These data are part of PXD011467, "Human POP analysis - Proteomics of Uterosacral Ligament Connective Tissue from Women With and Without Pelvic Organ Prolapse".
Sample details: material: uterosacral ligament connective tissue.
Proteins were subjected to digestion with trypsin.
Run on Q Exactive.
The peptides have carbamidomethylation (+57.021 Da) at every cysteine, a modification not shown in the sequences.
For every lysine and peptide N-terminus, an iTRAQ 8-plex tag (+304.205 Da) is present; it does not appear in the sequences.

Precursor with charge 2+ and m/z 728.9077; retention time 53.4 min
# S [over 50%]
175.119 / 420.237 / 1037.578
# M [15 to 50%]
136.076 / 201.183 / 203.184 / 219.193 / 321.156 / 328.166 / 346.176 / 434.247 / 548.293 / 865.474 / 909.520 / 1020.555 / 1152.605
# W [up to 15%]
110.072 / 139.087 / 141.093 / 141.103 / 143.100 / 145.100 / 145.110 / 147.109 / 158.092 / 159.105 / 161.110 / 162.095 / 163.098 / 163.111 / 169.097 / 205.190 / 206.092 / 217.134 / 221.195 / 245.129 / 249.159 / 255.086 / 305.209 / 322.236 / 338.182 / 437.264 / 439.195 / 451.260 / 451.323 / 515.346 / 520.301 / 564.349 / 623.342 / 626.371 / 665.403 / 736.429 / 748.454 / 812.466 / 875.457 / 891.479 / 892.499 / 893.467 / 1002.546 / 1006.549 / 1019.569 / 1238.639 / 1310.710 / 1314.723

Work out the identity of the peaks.
b_1 420.237
y_8 1037.578
y_1 175.119
y_7 909.520
b_2 548.293
y_8-NH3 1020.555
imm. Y 136.076
int. PFT-H2O 328.166
int. PFT 346.176
y_2-NH3 321.156
a_5 865.474
y_1-NH3 158.092
b_5-H2O 875.457
a_2 520.301
y_2 338.182
b_5 893.467
y_8-H2O 1019.569
y_4 564.349
y_6 812.466
y_5 665.403
int. PF-CO 217.134
int. PF 245.129
b_6 1006.549
y_7-NH3 892.499

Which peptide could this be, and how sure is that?
DQPFTILYR
Probability: 0.99